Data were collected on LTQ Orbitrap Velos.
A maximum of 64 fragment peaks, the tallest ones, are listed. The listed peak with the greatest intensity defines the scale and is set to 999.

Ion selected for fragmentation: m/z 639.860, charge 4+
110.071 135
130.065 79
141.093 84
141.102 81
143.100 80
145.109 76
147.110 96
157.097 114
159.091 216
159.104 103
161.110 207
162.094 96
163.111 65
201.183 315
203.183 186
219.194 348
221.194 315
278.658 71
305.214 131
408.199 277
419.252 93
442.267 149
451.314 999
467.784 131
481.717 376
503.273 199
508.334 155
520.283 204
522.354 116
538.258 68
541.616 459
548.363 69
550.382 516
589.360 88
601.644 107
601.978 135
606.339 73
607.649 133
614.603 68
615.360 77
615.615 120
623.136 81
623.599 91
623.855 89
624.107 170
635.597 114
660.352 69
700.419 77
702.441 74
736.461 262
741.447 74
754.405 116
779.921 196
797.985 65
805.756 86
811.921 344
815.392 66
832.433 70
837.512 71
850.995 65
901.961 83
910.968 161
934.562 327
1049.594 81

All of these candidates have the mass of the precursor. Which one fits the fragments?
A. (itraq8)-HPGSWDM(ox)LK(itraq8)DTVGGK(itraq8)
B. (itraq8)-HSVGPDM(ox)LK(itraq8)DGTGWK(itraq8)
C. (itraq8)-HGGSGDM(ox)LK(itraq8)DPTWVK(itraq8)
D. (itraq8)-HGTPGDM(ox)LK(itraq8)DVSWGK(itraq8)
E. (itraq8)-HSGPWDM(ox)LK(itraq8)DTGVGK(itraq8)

Best fit: C

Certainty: confident
Annotation: 110.071 = immonium H, 159.091 = immonium W, 278.658 = b3^2, 305.214 = tag ion, 408.199 = b6^2, 442.267 = b1, 451.314 = y1, 467.784 = y5^2, 481.717 = b7^2, 503.273 = b9^3, 538.258 = b8^2, 541.616 = b10^3, 550.382 = y2, 607.649 = b12^3, 623.855 = precursor-64^4, 624.107 = precursor-64^4 iso1, 635.597 = precursor-17^4, 736.461 = y3, 741.447 = y7^2, 754.405 = b9^2, 797.985 = y8^2, 811.921 = b10^2, 815.392 = b6, 837.512 = y4, 901.961 = b12-18^2, 910.968 = b12^2, 934.562 = y5, 1049.594 = y6